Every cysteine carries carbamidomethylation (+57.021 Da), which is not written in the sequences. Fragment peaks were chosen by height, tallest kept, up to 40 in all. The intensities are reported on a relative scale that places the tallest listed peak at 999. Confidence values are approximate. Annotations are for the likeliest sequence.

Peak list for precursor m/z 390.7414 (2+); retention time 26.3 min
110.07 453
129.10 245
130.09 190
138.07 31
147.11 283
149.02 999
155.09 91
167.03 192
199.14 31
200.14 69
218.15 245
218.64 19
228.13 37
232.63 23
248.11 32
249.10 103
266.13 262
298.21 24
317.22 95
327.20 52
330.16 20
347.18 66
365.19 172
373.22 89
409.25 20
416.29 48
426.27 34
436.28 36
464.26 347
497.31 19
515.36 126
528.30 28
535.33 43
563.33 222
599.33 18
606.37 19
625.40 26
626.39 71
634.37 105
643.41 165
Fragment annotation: 147.11 = y1 +K; 218.15 = y2 +A; 317.22 = y3 +V; 416.29 = y4 +V; 515.36 = y5 +V; 643.41 = y6 +Q; 266.13 = b2 +HQ; 365.19 = b3 +V; 464.26 = b4 +V; 232.63 = b4++; 563.33 = b5 +V; 634.37 = b6 +A; 129.10 = y1-H2O; 130.09 = y1-NH3; 200.14 = y2-H2O; 626.39 = y6-NH3; 248.11 = b2-H2O; 249.10 = b2-NH3; 347.18 = b3-H2O; 535.33 = a5; 606.37 = a6; 199.14 = internal VV; 228.13 = internal QV; 298.21 = internal VVV; 327.20 = internal QVV; 426.27 = internal QVVV; 110.07 = imm. H
Likeliest peptide: HQVVVAK
Posterior probability: 99%
Modifications: none
Species: Homo sapiens

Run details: Source species: Homo sapiens. Fragment ions were generated by HCD.